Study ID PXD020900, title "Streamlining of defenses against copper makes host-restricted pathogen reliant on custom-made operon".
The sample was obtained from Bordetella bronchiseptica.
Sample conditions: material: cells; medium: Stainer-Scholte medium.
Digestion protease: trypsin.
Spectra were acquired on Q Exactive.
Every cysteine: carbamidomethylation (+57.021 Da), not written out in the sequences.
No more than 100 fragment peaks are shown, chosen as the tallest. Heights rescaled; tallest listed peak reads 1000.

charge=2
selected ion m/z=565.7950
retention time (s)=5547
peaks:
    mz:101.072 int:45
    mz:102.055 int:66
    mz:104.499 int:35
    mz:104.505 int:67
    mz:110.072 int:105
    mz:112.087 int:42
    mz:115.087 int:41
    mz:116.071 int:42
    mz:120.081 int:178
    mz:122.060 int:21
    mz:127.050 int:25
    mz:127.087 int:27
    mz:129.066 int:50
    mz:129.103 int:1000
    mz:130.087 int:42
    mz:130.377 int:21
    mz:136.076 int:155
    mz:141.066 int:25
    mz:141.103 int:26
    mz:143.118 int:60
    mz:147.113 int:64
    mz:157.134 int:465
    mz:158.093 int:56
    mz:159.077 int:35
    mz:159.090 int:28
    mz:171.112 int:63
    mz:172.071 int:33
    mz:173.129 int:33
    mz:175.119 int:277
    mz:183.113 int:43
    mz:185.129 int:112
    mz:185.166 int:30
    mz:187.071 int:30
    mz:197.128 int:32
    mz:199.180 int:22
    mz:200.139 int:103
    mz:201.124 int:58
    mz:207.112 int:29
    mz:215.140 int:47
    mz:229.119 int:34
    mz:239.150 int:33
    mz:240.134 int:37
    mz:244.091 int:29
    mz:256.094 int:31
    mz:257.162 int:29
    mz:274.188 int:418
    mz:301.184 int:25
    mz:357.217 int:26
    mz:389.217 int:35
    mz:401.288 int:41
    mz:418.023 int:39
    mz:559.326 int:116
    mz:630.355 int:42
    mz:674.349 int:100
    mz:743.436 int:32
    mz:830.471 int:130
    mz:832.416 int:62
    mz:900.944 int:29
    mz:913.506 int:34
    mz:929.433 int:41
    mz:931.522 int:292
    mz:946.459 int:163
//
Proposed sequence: AINGTDGLDVR (0.99)
Modifications: none; Molecular formula: C46H79N15O18; Explained intensity: 35%; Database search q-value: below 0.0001; Protein: Flagellar hook-associated protein 2 (fliD, A0ABR4RHA6); Organism: Bordetella bronchiseptica
Ions assigned: 175.119 y1, 274.188 y2, 389.217 y3, 559.326 y5, 674.349 y6, 832.416 y8, 946.459 y9, 185.129 b2, 158.093 y1-NH3, 257.162 y2-NH3, 929.433 y9-NH3, 157.134 a2, 112.087 imm. R-NH3
Probably co-isolated: AKTSINDLLR [z=2] - 200.139 b2, 401.288 y3, 630.355 y5, 830.471 y7, 931.522 y8